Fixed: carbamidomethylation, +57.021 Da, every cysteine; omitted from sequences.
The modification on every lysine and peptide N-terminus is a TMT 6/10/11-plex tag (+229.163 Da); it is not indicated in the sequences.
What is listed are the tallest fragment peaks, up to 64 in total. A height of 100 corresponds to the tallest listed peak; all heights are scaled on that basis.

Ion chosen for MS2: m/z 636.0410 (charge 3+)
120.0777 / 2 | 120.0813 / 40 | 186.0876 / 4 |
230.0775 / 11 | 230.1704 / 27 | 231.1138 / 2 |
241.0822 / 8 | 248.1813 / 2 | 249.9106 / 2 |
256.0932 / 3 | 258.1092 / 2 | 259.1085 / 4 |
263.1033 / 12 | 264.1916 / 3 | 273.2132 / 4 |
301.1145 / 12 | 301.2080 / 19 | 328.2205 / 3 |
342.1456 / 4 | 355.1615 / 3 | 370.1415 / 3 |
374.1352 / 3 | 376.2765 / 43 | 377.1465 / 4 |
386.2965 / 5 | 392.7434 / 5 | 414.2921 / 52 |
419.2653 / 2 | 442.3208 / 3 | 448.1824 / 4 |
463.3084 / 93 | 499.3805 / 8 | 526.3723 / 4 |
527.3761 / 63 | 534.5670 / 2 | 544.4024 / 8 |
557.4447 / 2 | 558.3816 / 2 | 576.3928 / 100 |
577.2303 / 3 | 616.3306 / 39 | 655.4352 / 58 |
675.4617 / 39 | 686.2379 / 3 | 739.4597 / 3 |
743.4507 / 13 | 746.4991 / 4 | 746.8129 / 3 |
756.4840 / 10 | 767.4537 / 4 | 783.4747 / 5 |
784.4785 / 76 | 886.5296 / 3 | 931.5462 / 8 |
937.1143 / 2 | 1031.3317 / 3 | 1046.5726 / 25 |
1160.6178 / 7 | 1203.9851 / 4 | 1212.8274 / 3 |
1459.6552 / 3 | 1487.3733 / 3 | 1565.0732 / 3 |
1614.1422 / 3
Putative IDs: {"ALLQEFDNAVLSK": "99%"}
PTMs: only the fixed ones
Elemental formula: C81[13C]8H146N18[15N]2O25
Matched intensity: 82%
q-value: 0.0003
From protein: Kinesin-like protein KIF23 (KIF23, Q02241)
Location: 524-536
Residues whose order the peaks leave open: none
Annotation:
120.0777 / 2 (?) | 120.0813 / 40 (F immonium) | 186.0876 / 4 (int(NA)) |
230.0775 / 11 (int(DN)) | 230.1704 / 27 (whole tag) | 231.1138 / 2 (?) |
241.0822 / 8 (?) | 248.1813 / 2 (?) | 249.9106 / 2 (?) |
256.0932 / 3 (?) | 258.1092 / 2 (int(QE)) | 259.1085 / 4 (?) |
263.1033 / 12 (int(FD)) | 264.1916 / 3 (?) | 273.2132 / 4 (a1) |
301.1145 / 12 (int(DNA)) | 301.2080 / 19 (b1) | 328.2205 / 3 (?) |
342.1456 / 4 (?) | 355.1615 / 3 (?) | 370.1415 / 3 (?) |
374.1352 / 3 (?) | 376.2765 / 43 (y1) | 377.1465 / 4 (int(FDN)) |
386.2965 / 5 (a2) | 392.7434 / 5 (?) | 414.2921 / 52 (b2) |
419.2653 / 2 (?) | 442.3208 / 3 (?) | 448.1824 / 4 (int(FDNA)) |
463.3084 / 93 (y2) | 499.3805 / 8 (a3) | 526.3723 / 4 (?) |
527.3761 / 63 (b3) | 534.5670 / 2 (?) | 544.4024 / 8 (?) |
557.4447 / 2 (?) | 558.3816 / 2 (y3-H2O) | 576.3928 / 100 (y3) |
577.2303 / 3 (?) | 616.3306 / 39 (?) | 655.4352 / 58 (b4) |
675.4617 / 39 (y4) | 686.2379 / 3 (?) | 739.4597 / 3 (?) |
743.4507 / 13 (?) | 746.4991 / 4 (y5) | 746.8129 / 3 (?) |
756.4840 / 10 (a5) | 767.4537 / 4 (b5-NH3) | 783.4747 / 5 (?) |
784.4785 / 76 (b5) | 886.5296 / 3 (?) | 931.5462 / 8 (b6) |
937.1143 / 2 (?) | 1031.3317 / 3 (?) | 1046.5726 / 25 (b7) |
1160.6178 / 7 (b8) | 1203.9851 / 4 (?) | 1212.8274 / 3 (?) |
1459.6552 / 3 (?) | 1487.3733 / 3 (?) | 1565.0732 / 3 (?) |
1614.1422 / 3 (?)

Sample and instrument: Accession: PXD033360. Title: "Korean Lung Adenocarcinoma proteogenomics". Sample origin: Homo sapiens. Sample details: material: lung tissue; clinical group: never-smoker lung adenocarcinoma without EGFR or ALK alteration; extract: tryptic peptides, high-pH reversed-phase fraction, global proteome; fraction: 11. Peptides were produced with trypsin as the protease. Instrument: Q Exactive, HCD.